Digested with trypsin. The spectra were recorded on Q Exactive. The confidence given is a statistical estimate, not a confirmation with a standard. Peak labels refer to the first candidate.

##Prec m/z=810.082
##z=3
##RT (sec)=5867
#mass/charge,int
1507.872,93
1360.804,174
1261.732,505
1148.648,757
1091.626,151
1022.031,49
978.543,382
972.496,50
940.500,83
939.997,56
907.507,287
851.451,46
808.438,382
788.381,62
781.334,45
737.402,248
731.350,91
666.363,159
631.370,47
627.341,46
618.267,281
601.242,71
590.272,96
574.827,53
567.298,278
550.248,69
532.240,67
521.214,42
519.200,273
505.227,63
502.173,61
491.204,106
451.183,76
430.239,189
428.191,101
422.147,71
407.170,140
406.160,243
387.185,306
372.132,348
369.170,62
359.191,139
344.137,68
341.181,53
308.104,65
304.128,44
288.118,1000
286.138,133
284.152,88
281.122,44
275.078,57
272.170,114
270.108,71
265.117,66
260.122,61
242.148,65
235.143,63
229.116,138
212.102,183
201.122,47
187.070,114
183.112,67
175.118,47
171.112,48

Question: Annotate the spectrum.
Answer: 175.118 -> y1 +R | 272.170 -> y2 +P | 430.239 -> y4 +GT | 567.298 -> y5 +H | 284.152 -> y5²⁺ | 666.363 -> y6 +V | 737.402 -> y7 +A | 808.438 -> y8 +A | 907.507 -> y9 +V | 978.543 -> y10 +A | 1091.626 -> y11 +L | 1148.648 -> y12 +G | 574.827 -> y12²⁺ | 1261.732 -> y13 +I | 631.370 -> y13²⁺ | 1360.804 -> y14 +V | 1507.872 -> y15 +F | 939.997 -> y18²⁺ +PNC[+57.0215] | 288.118 -> b3 +TGE | 387.185 -> b4 +V | 550.248 -> b5 +Y | 270.108 -> b3-H2O | 532.240 -> b5-H2O | 260.122 -> a3 | 359.191 -> a4 | 171.112 -> internal-IG | 187.070 -> internal-GE | 201.122 -> internal-EV-CO | 212.102 -> internal-PN | 229.116 -> internal-EV | 242.148 -> internal-GLA | 275.078 -> internal-NC[+57.0215] | 286.138 -> internal-GEV | 308.104 -> internal-C[+57.0215]F | 372.132 -> internal-PNC[+57.0215] | 407.170 -> internal-C[+57.0215]FV | 422.147 -> internal-NC[+57.0215]F | 519.200 -> internal-PNC[+57.0215]F | 521.214 -> internal-NC[+57.0215]FV | 618.267 -> internal-PNC[+57.0215]FV | 731.350 -> internal-PNC[+57.0215]FVI | 940.500 -> y18²⁺ M+1

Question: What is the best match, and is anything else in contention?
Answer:
* TGEVYPNC[+57.0215]FVIGLAVAAVHGTPR [99%]

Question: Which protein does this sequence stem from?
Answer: Thiamine thiazole synthase (thi4, A0A0K2G8T3), residues 218 to 240.

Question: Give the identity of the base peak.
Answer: The m/z 288.118 peak is b3, meaning the first 3 residues (TGE), charge 1+.